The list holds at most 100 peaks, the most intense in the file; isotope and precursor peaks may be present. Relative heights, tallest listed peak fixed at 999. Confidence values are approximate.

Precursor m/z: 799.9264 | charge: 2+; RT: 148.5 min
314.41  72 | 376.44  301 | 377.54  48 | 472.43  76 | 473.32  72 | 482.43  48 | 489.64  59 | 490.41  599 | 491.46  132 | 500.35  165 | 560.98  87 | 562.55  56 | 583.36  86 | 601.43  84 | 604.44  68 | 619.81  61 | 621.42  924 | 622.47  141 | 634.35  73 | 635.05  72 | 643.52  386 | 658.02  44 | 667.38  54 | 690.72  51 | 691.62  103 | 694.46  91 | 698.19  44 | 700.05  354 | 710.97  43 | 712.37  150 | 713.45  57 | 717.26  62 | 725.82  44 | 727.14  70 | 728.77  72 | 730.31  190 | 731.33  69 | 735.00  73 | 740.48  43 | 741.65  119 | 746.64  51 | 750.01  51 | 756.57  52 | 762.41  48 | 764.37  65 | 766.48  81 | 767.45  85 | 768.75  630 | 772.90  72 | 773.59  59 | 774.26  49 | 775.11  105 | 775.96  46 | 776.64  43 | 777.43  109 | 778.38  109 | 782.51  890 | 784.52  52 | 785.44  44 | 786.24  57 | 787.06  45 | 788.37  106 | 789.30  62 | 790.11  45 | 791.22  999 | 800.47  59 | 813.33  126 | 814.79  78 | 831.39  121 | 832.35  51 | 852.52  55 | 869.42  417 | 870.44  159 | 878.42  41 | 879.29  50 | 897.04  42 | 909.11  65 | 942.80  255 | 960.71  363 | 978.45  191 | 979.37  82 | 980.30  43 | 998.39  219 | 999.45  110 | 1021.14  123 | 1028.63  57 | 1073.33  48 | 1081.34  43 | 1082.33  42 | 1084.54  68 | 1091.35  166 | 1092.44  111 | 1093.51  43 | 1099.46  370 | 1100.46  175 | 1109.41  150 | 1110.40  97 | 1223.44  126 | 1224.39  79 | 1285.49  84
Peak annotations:
* 791.22 = parent-H2O(2+)
* 621.42 = y3
* 490.41 = y2
* 869.42 = y5
* 643.52 = y8(2+)
* 1099.46 = y7
* 700.05 = y9(2+)
* 376.44 = y1
* 998.39 = y6
* 978.45 = b8
* 730.31 = b6
* 1100.46 = y7 isotope
* 1091.35 = b9-H2O
* 500.35 = b4
* 870.44 = y5 isotope
* 1109.41 = b9
* 712.37 = b6-H2O
* 622.47 = y3 isotope
* 491.46 = y2 isotope
* 1223.44 = b10
* 813.33 = b7-H2O
* 831.39 = b7
* 1092.44 = b9-H2O isotope
* 999.45 = y6 isotope
* 1110.40 = b9 isotope
* 583.36 = b5-H2O
* 1285.49 = y8
* 601.43 = b5
* 979.37 = b8 isotope
* 1224.39 = b10 isotope
* 731.33 = b6 isotope
* 713.45 = b6-H2O isotope
* 832.35 = b7 isotope
* 377.54 = y1 isotope
Best candidate: SLLWTETFMNK(tmt) - 99%
Mass error: +0.3 ppm; Explained intensity: 55%; Taxon: Mus musculus; Measured neutral mass: 1597.838 Da; Order not shown by the fragments: S1-L2

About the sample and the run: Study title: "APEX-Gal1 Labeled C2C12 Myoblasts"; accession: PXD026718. Sampled organism(s): Mus musculus. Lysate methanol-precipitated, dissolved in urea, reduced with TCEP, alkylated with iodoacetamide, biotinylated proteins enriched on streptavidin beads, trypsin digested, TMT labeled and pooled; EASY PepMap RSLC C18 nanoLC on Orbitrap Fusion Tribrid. Conditions of this sample: strain: C2C12; material: myoblast cells; treatment: APEX-galectin-1 proximity labeling; extract: streptavidin enrichment of biotinylated proteins. Protease for the digest: trypsin. Fragmentation by CID; spectra measured on Orbitrap Fusion. Fragments were measured at unit resolution, so match them within 0.5 m/z.